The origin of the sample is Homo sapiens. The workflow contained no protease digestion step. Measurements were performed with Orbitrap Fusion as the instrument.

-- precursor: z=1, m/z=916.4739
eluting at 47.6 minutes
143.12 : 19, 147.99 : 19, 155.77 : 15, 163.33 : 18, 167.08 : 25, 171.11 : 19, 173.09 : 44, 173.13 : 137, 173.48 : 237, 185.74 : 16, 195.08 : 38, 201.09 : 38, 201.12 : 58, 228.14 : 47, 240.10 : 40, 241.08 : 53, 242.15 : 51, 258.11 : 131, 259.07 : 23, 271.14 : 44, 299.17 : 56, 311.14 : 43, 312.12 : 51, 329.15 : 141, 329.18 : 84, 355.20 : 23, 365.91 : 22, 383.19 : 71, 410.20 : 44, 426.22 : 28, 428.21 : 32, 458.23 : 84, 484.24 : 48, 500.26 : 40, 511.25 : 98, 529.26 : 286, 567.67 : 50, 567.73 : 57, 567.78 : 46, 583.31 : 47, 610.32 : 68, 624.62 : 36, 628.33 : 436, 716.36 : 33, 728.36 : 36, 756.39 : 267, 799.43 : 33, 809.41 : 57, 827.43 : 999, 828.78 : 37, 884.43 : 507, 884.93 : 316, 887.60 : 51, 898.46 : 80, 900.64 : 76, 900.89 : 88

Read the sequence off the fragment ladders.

The precursor is at m/z 916.4739, its charge is 1+, and its neutral mass is 915.467 Da.

b ladder (N-terminus first), start = proton (1.007):
b2 201.12: +200.11 = a gap (could be L/I + S, or T + V, in either order)
b3 329.18: +128.06 = Q
b4 458.23: +129.05 = E
b5 529.26: +71.03 = A
b6 628.33: +99.07 = V
b7 756.39: +128.06 = Q
b8 827.43: +71.04 = A
From the last b ion to the whole peptide (MH+ - H2O): 71.03 = A

Result: <200.11>QEAVQAA, incomplete where a mass is shown.

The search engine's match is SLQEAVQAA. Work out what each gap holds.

200.11 = SL (calculated 200.116)
Peptide mass: 915.466 Da (calculated).

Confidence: 99%
Fragment ions: int. AV-CO at 143.12, int. AV at 171.11, int. EA-CO at 173.09, a2 at 173.13, int. EA at 201.09, b2 at 201.12, int. VQ at 228.14, int. QE-H2O at 240.10, int. LQ at 242.15, int. QE at 258.11, y3-H2O at 271.14, int. AVQ at 299.17, int. QEA-H2O at 311.14, int. QEA at 329.15, b3 at 329.18, int. QEAV at 428.21, b4 at 458.23, b5-H2O at 511.25, b5 at 529.26, b6-H2O at 610.32, b6 at 628.33, y7 at 716.36, b7 at 756.39, a8 at 799.43, b8-H2O at 809.41, b8 at 827.43, prec-H2O at 898.46